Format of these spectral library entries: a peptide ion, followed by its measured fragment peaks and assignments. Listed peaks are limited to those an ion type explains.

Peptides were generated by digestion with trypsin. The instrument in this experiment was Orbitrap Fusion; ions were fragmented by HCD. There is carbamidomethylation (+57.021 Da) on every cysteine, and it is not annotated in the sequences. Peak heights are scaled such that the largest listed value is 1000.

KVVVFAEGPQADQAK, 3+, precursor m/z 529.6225
• 147.112:307 = y1
• 155.081:224 = int. GP
• 201.086:237 = int. AE
• 218.149:216 = y2
• 226.118:306 = int. PQ
• 327.238:217 = b3
• 329.181:169 = y3-NH3
• 346.208:338 = y3
• 370.681:274 = y7-NH3++
• 379.195:714 = y7++
• 407.705:230 = y8++
• 426.306:504 = b4
• 461.234:365 = y4
• 532.271:1000 = y5
• 573.374:674 = b5
• 643.302:397 = y6-NH3
• 644.411:679 = b6
• 660.329:385 = y6
• 757.381:477 = y7
• 773.451:165 = b7
• 814.401:424 = y8
• 830.473:343 = b8
Assignment confidence: 99%

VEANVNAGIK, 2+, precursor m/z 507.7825
• 102.055:76 = E immonium
• 129.066:60 = int. AG
• 129.102:98 = y1-H2O
• 130.086:71 = y1-NH3
• 147.113:177 = y1
• 186.087:74 = int. AN
• 201.123:825 = a2
• 229.118:849 = b2
• 300.155:96 = b3
• 317.218:86 = y3
• 414.198:56 = b4
• 502.298:458 = y5
• 601.366:146 = y6
• 715.409:229 = y7
• 786.446:1000 = y8
• 897.479:57 = y9-H2O
• 898.466:57 = y9-NH3
• 915.487:249 = y9
Assignment confidence: 99%